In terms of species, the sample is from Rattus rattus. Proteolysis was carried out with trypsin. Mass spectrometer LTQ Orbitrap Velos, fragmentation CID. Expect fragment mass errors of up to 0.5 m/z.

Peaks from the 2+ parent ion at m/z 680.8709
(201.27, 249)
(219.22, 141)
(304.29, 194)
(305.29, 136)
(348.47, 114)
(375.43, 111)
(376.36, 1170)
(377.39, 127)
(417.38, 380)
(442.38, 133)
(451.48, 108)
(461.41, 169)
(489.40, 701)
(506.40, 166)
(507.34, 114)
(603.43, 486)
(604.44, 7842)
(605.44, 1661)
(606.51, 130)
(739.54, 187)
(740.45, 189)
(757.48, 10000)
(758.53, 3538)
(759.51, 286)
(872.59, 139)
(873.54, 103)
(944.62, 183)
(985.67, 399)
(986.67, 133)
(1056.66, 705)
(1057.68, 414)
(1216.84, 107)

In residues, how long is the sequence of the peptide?
It contains 10 residues.

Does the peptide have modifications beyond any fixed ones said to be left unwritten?
Yes, the following: an iTRAQ 8-plex tag on the N-terminus.

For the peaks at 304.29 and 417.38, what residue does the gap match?
The match is leucine or isoleucine (L/I): gap 113.09, residue mass 113.08.

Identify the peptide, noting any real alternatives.
(itraq8)-ALDPGGELER
ID confidence: almost certain

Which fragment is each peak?
y2 304.29; b1 376.36; b1 M+1 377.39; y3 417.38; a2 461.41; b2 489.40; y5 603.43; b3 604.44; b3 M+1 605.44; y7 757.48; b7 944.62; y9 985.67; y9 M+1 986.67; b8 1057.68

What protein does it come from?
Vacuolar ATPase assembly protein VMA12 (Vma12, Q5BK13, Rattus norvegicus), residues 14 to 23 (other genes whose proteins hold it: 1).

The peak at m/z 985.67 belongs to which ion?
Peak m/z 985.67 -> y9: the last 9 residues (LDPGGELER), charge 1+.